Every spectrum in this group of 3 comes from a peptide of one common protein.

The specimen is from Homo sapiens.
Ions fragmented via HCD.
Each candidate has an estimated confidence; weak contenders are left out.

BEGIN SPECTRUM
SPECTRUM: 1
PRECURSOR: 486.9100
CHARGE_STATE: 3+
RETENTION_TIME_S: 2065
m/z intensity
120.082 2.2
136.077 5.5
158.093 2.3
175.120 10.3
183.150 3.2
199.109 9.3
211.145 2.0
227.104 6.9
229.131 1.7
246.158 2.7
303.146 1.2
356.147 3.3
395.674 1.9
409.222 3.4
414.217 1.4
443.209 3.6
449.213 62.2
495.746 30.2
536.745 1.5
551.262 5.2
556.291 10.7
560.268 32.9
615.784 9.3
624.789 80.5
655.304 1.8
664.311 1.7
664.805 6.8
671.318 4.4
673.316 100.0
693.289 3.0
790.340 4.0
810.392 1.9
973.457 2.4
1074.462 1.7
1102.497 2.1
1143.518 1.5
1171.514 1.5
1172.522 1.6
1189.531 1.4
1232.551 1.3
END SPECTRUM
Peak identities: 175.120 (y1) | 246.158 (y2) | 409.222 (y3) | 556.291 (y4) | 671.318 (y5) | 414.217 (y6 2+) | 495.746 (y7 2+) | 560.268 (y8 2+) | 624.789 (y9 2+) | 673.316 (y10 2+) | 449.213 (y10 3+) | 211.145 (b2) | 158.093 (y1-NH3) | 229.131 (y2-NH3) | 810.392 (y6-NH3) | 973.457 (y7-NH3) | 1102.497 (y8-NH3) | 551.262 (y8-H2O 2+) | 615.784 (y9-H2O 2+) | 664.311 (y10-H2O 2+) | 664.805 (y10-NH3 2+) | 443.209 (b7-H2O 2+) | 183.150 (a2) | 199.109 (int(PE-CO)) | 227.104 (int(PE)) | 356.147 (int(PEE)) | 790.340 (int(PEEYRD)) | 120.082 (immonium F) | 136.077 (immonium Y)
ID: LPEEYRDFYAR, very high, 99%

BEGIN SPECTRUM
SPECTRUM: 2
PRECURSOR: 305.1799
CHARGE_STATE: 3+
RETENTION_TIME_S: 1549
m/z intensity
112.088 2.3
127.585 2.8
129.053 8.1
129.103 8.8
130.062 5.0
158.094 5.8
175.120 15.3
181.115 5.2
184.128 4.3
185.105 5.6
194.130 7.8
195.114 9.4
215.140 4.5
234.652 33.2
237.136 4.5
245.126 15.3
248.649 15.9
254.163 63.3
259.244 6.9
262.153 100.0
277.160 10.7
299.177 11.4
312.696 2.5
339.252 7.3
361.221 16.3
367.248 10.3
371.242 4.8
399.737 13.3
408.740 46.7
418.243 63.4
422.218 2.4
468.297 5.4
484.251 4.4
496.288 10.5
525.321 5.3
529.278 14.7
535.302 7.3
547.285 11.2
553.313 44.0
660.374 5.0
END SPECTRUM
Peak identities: 175.120 (y1) | 262.153 (y2) | 361.221 (y3) | 181.115 (y3 2+) | 418.243 (y4) | 547.285 (y5) | 660.374 (y6) | 408.740 (y7 2+) | 254.163 (b2) | 127.585 (b2 2+) | 367.248 (b3) | 184.128 (b3 2+) | 496.288 (b4) | 248.649 (b4 2+) | 553.313 (b5) | 277.160 (b5 2+) | 158.094 (y1-NH3) | 245.126 (y2-NH3) | 529.278 (y5-H2O) | 399.737 (y7-H2O 2+) | 237.136 (b2-NH3) | 535.302 (b5-H2O) | 339.252 (a3) | 468.297 (a4) | 525.321 (a5) | 299.177 (prec-H2O 3+) | 112.088 (immonium R-NH3)
ID: PRLEGVSR, very high, 99%

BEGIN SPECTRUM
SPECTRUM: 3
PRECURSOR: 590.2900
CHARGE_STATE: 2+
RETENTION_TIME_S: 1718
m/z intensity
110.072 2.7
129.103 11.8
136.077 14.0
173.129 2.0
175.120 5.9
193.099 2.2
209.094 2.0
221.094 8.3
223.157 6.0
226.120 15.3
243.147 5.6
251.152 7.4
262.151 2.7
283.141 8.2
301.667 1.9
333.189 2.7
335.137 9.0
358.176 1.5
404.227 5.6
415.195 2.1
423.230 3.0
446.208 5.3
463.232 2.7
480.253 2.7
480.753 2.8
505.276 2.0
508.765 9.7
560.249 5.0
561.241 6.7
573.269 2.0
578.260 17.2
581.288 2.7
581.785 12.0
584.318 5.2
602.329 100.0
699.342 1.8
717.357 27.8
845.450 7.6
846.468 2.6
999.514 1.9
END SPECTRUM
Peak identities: 175.120 (y1) | 262.151 (y2) | 333.189 (y3) | 404.227 (y4) | 505.276 (y5) | 602.329 (y6) | 301.667 (y6 2+) | 717.357 (y7) | 845.450 (y8) | 423.230 (y8 2+) | 480.253 (y9 2+) | 508.765 (y10 2+) | 221.094 (b2) | 335.137 (b3) | 463.232 (b4) | 578.260 (b5) | 584.318 (y6-H2O) | 699.342 (y7-H2O) | 446.208 (b4-NH3) | 560.249 (b5-H2O) | 561.241 (b5-NH3) | 415.195 (b8-H2O 2+) | 193.099 (a2) | 581.288 (prec-H2O 2+) | 581.785 (prec-NH3 2+) | 243.147 (int(NK)) | 358.176 (int(NKD)) | 136.077 (immonium Y) | 480.753 (y9 2+ isotope)
ID: YGNKDPTAASR, high, 90%

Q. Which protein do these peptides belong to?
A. tRNA wybutosine-synthesizing protein 5 (TYW5, A2RUC4).

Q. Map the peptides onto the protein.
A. PRLEGVSR (9-16), YGNKDPTAASR (264-274), LPEEYRDFYAR (289-299).

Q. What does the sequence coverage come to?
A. The covered part amounts to 30 of 315 residues (10%).